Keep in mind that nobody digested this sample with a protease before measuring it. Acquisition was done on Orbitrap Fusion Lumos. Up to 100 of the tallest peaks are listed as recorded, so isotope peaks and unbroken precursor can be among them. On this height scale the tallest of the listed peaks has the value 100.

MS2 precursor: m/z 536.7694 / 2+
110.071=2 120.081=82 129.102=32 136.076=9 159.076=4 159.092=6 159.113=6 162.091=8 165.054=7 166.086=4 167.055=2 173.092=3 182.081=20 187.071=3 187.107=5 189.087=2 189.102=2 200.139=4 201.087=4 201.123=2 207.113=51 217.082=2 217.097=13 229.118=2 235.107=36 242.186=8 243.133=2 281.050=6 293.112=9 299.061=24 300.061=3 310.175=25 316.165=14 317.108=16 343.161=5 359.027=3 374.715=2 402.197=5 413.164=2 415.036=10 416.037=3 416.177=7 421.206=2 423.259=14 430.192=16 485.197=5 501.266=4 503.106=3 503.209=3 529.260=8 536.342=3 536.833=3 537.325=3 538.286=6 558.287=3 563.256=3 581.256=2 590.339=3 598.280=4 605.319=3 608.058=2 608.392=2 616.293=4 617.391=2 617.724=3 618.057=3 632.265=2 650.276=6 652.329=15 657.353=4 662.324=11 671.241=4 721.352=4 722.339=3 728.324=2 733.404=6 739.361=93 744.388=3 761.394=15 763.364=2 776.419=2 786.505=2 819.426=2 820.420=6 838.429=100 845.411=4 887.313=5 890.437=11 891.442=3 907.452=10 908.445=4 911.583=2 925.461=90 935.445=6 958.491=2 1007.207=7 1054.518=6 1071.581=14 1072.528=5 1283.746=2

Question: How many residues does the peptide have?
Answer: 9 residues.

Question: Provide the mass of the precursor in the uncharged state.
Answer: With 1.00728 as the proton mass, (m/z − 1.00728) × 2 = 1071.524 Da.

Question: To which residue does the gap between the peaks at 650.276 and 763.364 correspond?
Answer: The gap is 113.088, which matches leucine or isoleucine (L/I), residue mass 113.084.

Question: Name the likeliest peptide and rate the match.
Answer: FSVSNDLKY [0.99]

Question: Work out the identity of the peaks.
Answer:
120.081: imm(F)
136.076: imm(Y)
159.113: SV-CO internal
182.081: y1
187.107: SV internal
201.123: DL-CO internal
207.113: a2
217.097: b2-H2O
229.118: DL internal
235.107: b2
242.186: LK internal
310.175: y2
316.165: b3-H2O
317.108: SND internal
343.161: NDL internal
416.177: VSND internal
421.206: b4
423.259: y3
430.192: SNDL internal
632.265: b6-H2O
650.276: b6
652.329: y5
721.352: y6-H2O
722.339: y6-NH3
739.361: y6
763.364: b7
820.420: y7-H2O
838.429: y7
907.452: y8-H2O
925.461: y8
1072.528: parent

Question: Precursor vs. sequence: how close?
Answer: m/z calculated: 536.7691. Resulting error: +0.5 ppm.

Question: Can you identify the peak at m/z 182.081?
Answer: m/z 182.081 is y1: the last residue (Y), charge 1+.